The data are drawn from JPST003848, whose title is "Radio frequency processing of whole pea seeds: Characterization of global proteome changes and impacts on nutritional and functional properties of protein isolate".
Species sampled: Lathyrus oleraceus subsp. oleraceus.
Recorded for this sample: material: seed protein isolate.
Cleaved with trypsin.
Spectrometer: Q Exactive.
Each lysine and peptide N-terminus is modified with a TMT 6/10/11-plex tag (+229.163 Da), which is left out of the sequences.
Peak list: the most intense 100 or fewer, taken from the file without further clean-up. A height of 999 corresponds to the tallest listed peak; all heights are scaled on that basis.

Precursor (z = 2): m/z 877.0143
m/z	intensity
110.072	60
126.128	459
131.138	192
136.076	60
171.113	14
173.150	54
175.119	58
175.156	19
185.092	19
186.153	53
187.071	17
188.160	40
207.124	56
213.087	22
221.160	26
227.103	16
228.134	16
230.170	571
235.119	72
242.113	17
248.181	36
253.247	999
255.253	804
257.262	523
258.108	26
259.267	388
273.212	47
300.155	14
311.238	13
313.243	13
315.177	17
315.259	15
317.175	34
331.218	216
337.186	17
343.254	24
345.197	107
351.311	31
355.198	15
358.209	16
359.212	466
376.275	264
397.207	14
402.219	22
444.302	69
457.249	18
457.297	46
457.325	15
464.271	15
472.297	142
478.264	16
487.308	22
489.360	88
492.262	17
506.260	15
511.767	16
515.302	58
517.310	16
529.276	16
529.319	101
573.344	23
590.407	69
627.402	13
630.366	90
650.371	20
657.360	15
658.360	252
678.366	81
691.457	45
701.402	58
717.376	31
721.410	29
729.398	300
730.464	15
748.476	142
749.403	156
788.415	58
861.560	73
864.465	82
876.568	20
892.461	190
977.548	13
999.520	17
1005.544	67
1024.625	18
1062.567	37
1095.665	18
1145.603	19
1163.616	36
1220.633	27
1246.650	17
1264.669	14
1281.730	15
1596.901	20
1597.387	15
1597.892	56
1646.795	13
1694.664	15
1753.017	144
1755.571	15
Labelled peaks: {"376.275": "y1 +K", "489.360": "y2 +I", "590.407": "y3 +T", "691.457": "y4 +T", "748.476": "y5 +G", "861.560": "y6 +L", "1024.625": "y7 +Y", "1095.665": "y8 +A", "1281.730": "y10 +GE", "359.212": "b1 +E", "472.297": "b2 +I", "529.319": "b3 +G", "658.360": "b4 +E", "729.398": "b5 +A", "892.461": "b6 +Y", "1005.544": "b7 +L", "1062.567": "b8 +G", "1163.616": "b9 +T", "1264.669": "b10 +T", "730.464": "y5-H2O", "1145.603": "b9-H2O", "1246.650": "b10-H2O", "331.218": "a1", "444.302": "a2", "630.366": "a4", "701.402": "a5", "864.465": "a6", "977.548": "a7", "1753.017": "precursor", "258.108": "internal-GEA", "300.155": "internal-IGE", "136.076": "Imm-Y", "230.170": "tag ion", "126.128": "reporter ion", "131.138": "reporter ion"}
Rank 1: EIGEAYLGTTIK
ID confidence: secure
Mods: only the fixed ones
Molecular formula: C74[13C]8H135N15[15N]2O24
Calculated mass: 1752.0075 Da
Matched intensity: 49%
Bonds covered: 11 of 11
Protein: Heat shock cognate 70 kDa protein 2 (KIW84_075943, A0A9D4VXS2)
Position in protein: 133-144
Taxon: Pisum sativum
Measured neutral mass: 1752.014 Da
Order not shown by the fragments: none